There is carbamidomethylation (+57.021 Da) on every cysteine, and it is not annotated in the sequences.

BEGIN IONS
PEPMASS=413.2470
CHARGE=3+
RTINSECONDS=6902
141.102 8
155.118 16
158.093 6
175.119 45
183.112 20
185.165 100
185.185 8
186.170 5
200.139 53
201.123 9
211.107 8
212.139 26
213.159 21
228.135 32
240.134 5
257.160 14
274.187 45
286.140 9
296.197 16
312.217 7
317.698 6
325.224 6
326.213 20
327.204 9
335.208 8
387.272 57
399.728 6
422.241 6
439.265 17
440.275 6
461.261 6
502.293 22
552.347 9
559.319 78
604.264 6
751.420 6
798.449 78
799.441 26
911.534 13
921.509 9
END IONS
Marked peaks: y1-NH3 at 158.093 | y1 at 175.119 | b3 at 327.204 | y3 at 387.272 | y7(2+) at 399.728 | y7 at 798.449 | y8 at 911.534
Plausible peptides:
#1 VNLIGPEQVIR: 0.85
Elemental formula: C55H96N16O16
Calculated monoisotopic mass: 1236.7190 Da
Error: +0.1 ppm
Backbone bonds with an ion: 4 of 10
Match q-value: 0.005
Protein match: Cyclase family protein (Rmet_1641, Q1LMV2)
Neutral mass: 1236.719 Da
Order not fixed by the main ion series: V1-L3, G5-Q8, V9-I10

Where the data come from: In terms of species, the sample is from Cupriavidus metallidurans CH34. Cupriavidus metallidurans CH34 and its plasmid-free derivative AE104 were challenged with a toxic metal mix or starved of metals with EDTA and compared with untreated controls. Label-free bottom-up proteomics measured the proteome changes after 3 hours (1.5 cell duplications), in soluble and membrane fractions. Sample details: medium: Tris-buffered mineral salt medium with sodium gluconate. Enzyme used for proteolysis: trypsin. Run on Orbitrap Exploris 480, fragmented with HCD.